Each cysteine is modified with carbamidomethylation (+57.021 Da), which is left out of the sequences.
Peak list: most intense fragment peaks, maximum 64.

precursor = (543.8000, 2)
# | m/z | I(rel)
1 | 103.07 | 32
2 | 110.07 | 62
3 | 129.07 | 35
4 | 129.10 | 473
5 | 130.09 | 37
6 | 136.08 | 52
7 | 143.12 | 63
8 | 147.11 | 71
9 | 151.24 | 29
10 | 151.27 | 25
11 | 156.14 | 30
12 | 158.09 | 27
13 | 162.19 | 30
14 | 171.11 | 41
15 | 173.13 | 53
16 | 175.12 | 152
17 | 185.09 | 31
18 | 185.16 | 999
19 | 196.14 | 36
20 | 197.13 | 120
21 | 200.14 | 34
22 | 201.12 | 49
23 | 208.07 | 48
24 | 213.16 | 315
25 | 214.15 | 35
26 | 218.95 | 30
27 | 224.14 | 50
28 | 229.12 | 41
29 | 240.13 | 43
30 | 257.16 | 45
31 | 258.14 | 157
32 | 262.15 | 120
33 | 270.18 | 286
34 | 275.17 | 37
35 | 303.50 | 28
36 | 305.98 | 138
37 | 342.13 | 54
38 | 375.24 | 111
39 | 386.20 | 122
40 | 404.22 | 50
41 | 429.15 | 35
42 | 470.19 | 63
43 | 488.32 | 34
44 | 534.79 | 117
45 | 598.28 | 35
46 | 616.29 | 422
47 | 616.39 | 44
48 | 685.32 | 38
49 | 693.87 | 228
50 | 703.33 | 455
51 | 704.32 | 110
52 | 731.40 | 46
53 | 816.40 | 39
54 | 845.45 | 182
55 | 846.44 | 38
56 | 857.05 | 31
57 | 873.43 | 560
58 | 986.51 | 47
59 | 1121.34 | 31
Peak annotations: y1+ (175.12); y2+ (262.15); y3+ (375.24); y4+ (488.32); y6+ (731.40); y7+ (845.45); y1-NH3+ (158.09); b2-H2O+ (224.14); a2+ (214.15); precursor-H2O++ (534.79)
Hits:
1. QLNDQLISR (90%)
Elemental formula: C45H79N15O16
Theoretical neutral mass: 1085.5829 Da
Intensity explained: 13%
Bonds covered: 6 of 8
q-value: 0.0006
Protein match: Trafficking protein particle complex subunit 8 (TRAPPC8, Q9Y2L5)
Residues: 370-378
Protein's organism: Homo sapiens
Another precursor seems to contribute: VLGISPDEQK, 2+, precursor 543.30. Ions: y1+ (147.11); b2+ (213.16); b3+ (270.18); y2+ (275.17); y3+ (404.22); y6+ (703.33); y8+ (873.43)

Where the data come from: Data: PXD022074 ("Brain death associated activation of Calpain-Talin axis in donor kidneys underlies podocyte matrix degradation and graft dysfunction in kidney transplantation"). organism=Homo sapiens. Sample details: run type: fraction series; material: kidney cortex biopsy, pooled; fraction: gel slice 04. Proteolysis was carried out with trypsin. These spectra were measured on Q Exactive HF.